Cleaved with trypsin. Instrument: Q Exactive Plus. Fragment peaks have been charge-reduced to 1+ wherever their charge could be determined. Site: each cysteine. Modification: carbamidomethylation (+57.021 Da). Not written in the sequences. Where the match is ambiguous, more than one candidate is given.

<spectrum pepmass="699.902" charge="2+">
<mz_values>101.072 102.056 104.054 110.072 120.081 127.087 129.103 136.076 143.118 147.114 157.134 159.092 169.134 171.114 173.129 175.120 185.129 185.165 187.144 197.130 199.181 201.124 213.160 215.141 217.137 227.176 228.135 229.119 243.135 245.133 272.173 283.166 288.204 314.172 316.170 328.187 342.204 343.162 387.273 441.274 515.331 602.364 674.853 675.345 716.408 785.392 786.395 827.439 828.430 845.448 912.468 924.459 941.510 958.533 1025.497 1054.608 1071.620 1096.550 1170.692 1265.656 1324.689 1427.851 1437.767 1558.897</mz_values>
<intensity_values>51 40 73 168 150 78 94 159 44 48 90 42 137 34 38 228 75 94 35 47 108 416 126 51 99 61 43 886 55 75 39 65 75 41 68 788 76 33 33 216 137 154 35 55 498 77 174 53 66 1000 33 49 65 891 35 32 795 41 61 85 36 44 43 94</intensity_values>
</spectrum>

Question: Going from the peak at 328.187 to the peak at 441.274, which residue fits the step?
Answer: Spacing 113.087 -> leucine or isoleucine (L/I), residue mass 113.084.

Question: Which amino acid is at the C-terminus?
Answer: Arginine, symbol R.

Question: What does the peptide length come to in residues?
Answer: 13 residues in total.

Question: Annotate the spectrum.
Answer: y1 at 175.120 | y2 at 288.204 | y3 at 387.273 | y5 at 515.331 | y6 at 602.364 | y7 at 716.408 | y8 at 845.448 | y9 at 958.533 | y10 at 1071.620 | y11 at 1170.692 | b2 at 229.119 | b3 at 328.187 | b4 at 441.274 | y8-H2O at 827.439 | y8-NH3 at 828.430 | a2 at 201.124 | int. AV-CO at 143.118 | int. AV at 171.114 | int. LV-CO at 185.165 | int. LL-CO at 199.181 | int. LV at 213.160 | int. LE-CO at 215.141 | int. LL at 227.176 | int. GAV at 228.135 | int. LE at 243.135 | E immonium at 102.056

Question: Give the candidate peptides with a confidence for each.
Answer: DLVLLENSGAVIR - 0.99

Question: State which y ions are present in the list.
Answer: y1, y2, y3, y5, y6, y7, y8, y9, y10 and y11.

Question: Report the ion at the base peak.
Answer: It is y8 at m/z 845.448: the last 8 residues (ENSGAVIR), charge 1+.